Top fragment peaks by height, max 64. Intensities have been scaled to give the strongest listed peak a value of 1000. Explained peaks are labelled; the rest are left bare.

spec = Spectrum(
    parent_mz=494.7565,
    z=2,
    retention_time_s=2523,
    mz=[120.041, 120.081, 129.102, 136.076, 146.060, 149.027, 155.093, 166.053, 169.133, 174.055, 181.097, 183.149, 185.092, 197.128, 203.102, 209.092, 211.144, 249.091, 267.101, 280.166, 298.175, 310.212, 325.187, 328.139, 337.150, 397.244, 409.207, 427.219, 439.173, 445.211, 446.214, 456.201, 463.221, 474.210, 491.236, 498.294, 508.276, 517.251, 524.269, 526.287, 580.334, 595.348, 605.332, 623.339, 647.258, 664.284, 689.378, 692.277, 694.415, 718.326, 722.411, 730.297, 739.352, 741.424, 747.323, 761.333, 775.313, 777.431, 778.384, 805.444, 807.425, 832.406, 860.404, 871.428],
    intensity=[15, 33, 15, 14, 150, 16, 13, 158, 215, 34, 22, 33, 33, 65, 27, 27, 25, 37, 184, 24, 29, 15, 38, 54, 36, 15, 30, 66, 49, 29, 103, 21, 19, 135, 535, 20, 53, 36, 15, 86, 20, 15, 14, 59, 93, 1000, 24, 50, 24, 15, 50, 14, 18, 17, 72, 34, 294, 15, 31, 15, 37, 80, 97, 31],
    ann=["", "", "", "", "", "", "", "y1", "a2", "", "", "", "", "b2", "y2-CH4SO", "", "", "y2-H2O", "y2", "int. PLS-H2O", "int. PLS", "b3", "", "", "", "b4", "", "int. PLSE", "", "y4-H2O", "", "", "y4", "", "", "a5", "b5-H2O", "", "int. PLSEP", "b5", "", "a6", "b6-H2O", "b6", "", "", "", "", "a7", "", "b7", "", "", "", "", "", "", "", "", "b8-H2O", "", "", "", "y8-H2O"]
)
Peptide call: VPLSEPVTM(ox)
Probability: 0.99
Formula: C43H73N9O15S; Explained intensity: 27%; Cleavages seen: 7 of 8; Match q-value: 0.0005; Measured neutral mass: 987.498 Da; Stretches of unproven order: V1-P2

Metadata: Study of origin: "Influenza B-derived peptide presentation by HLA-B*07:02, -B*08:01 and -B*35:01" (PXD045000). Organism(s): Homo sapiens. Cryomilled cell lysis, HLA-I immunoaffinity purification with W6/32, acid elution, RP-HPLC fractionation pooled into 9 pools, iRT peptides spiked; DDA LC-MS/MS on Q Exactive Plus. The sample: strain: C1R.B*35:01; material: B-lymphoblastoid cells; genotype: transfected with HLA-B*35:01; treatment: uninfected; extract: HLA class I peptides immunopurified with W6/32 antibody; fraction: pool 7. The samples were not digested with a protease.